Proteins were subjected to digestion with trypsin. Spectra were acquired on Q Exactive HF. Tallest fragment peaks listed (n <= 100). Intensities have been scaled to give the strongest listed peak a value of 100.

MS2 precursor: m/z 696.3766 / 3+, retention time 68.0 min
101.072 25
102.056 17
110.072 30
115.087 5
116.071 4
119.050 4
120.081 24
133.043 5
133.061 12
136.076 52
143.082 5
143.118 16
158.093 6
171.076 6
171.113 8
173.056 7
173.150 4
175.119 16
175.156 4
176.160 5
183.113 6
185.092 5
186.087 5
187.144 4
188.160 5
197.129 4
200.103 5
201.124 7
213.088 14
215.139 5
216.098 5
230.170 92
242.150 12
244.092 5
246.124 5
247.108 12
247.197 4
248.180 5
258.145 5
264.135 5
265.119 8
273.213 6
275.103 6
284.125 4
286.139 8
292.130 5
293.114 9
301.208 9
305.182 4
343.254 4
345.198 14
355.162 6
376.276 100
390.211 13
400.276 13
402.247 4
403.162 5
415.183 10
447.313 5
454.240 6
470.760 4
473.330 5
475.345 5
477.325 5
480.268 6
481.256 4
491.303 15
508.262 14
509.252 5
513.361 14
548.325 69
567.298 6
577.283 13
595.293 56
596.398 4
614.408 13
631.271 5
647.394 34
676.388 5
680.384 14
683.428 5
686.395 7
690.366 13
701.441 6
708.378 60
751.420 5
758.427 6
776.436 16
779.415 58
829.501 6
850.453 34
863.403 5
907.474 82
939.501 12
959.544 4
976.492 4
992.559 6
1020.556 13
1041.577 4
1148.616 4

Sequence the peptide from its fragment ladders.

Precursor (3+) at m/z 696.3766: neutral mass 2086.108 Da.

y series, C-terminal residue first, counted from water plus a proton (19.018):
y1 376.276: +357.258 = K(+229.16)
y2 491.303: +115.027 = D
y3 548.325: +57.022 = G
y4 647.394: +99.069 = V
y5 776.436: +129.042 = E
y6 939.501: +163.065 = Y
MH+ minus the last y ion: 1147.61 = residues not identified by this step

The b series goes from the N-terminus, and its starting value is a proton (1.007):
b1 345.198: +344.191 = D with the terminal +229.16
b2 508.262: +163.064 = Y
b3 595.293: +87.031 = S
b4 708.378: +113.085 = L/I
b5 779.415: +71.037 = A
b6 850.453: +71.038 = A
b7 907.474: +57.021 = G
b8 1020.556: +113.082 = L/I
b9 1148.616: +128.060 = Q

matched_peptide = [+229.1629]-DYSIAAGLQYEVGDK[+229.1629]; calculated_mass = 2086.099 Da. Note that the steps do not separate L from I.

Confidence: 0.99
Labelled peaks: 376.276 = y1, 491.303 = y2, 548.325 = y3, 647.394 = y4, 776.436 = y5, 939.501 = y6, 690.366 = y11^2+, 345.198 = b1, 508.262 = b2, 595.293 = b3, 708.378 = b4, 779.415 = b5, 850.453 = b6, 907.474 = b7, 1020.556 = b8, 1148.616 = b9, 758.427 = y5-H2O, 577.283 = b3-H2O, 480.268 = a2, 567.298 = a3, 680.384 = a4, 751.420 = a5, 992.559 = a8, 115.087 = int(AA-CO), 143.082 = int(AA), 143.118 = int(GL-CO), 171.113 = int(GL), 173.056 = int(GD), 183.113 = int(SI-H2O), 200.103 = int(AAG), 201.124 = int(SI), 242.150 = int(LQ), 264.135 = int(QY-CO), 265.119 = int(YE-CO), 275.103 = int(YE-H2O), 286.139 = int(EVG), 292.130 = int(QY), 293.114 = int(YE), 101.072 = immonium Q, 102.056 = immonium E, 136.076 = immonium Y, 230.170 = cleaved tag